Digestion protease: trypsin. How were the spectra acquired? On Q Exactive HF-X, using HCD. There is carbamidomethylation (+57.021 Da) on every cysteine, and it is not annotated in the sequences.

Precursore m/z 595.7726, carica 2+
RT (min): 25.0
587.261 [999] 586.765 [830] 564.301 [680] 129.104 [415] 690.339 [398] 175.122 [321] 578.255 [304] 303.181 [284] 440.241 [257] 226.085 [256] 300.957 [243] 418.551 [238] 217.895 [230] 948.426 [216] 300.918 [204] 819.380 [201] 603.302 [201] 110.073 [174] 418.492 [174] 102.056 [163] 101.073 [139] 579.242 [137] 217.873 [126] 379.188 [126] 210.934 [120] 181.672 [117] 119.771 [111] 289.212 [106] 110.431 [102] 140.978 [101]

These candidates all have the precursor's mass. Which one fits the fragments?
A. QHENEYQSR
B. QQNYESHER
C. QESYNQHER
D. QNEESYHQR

D, QNEESYHQR. Matched b and y ions per candidate: 1 for A, 1 for B, 1 for C and 7 for D.

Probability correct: 0.99
Ions assigned:
587.261: precursor-NH3 2+
586.765: precursor-H2O 2+
690.339: y(5)
175.122: y(1)
303.181: y(2)
440.241: y(3)
226.085: b(2)-NH3
948.426: y(7)
819.380: y(6)
603.302: y(4)
110.073: immonium H
102.056: immonium E
101.073: a(1)